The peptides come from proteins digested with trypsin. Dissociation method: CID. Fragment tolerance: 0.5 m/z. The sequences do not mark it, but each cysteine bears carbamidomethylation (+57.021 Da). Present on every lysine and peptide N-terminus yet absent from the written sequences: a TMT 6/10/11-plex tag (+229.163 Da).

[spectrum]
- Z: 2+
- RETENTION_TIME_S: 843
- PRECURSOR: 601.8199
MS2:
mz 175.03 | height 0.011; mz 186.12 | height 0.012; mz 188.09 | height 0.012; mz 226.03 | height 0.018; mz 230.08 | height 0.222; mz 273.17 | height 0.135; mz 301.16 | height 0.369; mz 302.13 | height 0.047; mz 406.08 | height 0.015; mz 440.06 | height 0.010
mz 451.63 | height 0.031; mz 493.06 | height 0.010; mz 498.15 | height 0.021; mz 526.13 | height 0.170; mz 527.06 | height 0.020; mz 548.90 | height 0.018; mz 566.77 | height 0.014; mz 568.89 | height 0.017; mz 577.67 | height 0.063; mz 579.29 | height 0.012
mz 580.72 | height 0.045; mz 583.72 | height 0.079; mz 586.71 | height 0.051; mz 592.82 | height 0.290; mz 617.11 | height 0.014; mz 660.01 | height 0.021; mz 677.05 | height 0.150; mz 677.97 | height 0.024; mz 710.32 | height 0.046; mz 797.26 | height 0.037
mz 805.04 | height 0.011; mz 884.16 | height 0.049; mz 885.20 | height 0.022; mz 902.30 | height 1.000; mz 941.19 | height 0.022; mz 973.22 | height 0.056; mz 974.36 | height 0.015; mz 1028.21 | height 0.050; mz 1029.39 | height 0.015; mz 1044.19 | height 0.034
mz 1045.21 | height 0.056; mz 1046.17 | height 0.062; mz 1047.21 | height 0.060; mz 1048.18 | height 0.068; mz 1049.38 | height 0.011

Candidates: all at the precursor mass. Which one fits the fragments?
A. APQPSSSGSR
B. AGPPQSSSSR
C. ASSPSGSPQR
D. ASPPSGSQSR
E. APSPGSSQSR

A; APQPSSSGSR. Count of matched b and y ions: 15 for A, 6 for B, 5 for C, 6 for D and 7 for E.

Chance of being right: 0.99
Labelled peaks: 273.17: a1, 301.16: b1, 406.08: y4, 451.63: y9^2, 498.15: a3, 526.13: b3, 527.06: b3+i, 592.82: p-H2O^2, 660.01: y7-NH3, 677.05: y7, 677.97: y7+i, 710.32: b5, 797.26: b6, 902.30: y9, 941.19: b8, 1028.21: b9, 1029.39: b9+i